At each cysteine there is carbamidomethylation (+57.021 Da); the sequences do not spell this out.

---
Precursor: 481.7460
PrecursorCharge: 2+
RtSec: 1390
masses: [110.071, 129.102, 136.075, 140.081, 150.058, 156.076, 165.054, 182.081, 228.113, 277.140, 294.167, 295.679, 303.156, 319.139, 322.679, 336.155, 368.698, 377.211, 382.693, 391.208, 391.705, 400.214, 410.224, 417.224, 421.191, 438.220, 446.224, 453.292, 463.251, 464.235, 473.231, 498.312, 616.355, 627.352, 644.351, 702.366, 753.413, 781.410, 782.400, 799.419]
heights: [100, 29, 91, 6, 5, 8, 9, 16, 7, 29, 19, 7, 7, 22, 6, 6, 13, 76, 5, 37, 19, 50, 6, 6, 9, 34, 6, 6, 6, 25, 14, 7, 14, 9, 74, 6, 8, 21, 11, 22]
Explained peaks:
* 182.081 = y1
* 319.139 = y2
* 702.366 = y5
* 799.419 = y6
* 400.214 = y6^2
* 417.224 = b3
* 644.351 = b5
* 322.679 = b5^2
* 781.410 = b6
* 391.208 = b6^2
* 782.400 = y6-17
* 382.693 = b6-17^2
* 616.355 = a5
* 753.413 = a6
* 473.231 = precursor-17^2
* 110.071 = imm H
* 136.075 = imm Y
Proposed peptides:
* YPRVQHY, probability 0.99
PTMs: none | Formula: C45H63N13O11 | Share of listed intensity explained: 59% | Protein: Ganglioside-induced differentiation-associated protein 1 (GDAP1, Q8TB36) | Protein positions: 118-124 | Taxon: Homo sapiens | Stretches of unproven order: V4-Q5

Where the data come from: The biological source of the sample is Homo sapiens. Sample conditions: material: prefrontal cortex, sarkosyl-insoluble filament extract; clinical group: FTLD-TDP type C; extract: sarkosyl-insoluble, chymotrypsin digest; fraction: 4. Digestion: chymotrypsin. MS/MS on Q Exactive Plus, fragmentation by HCD.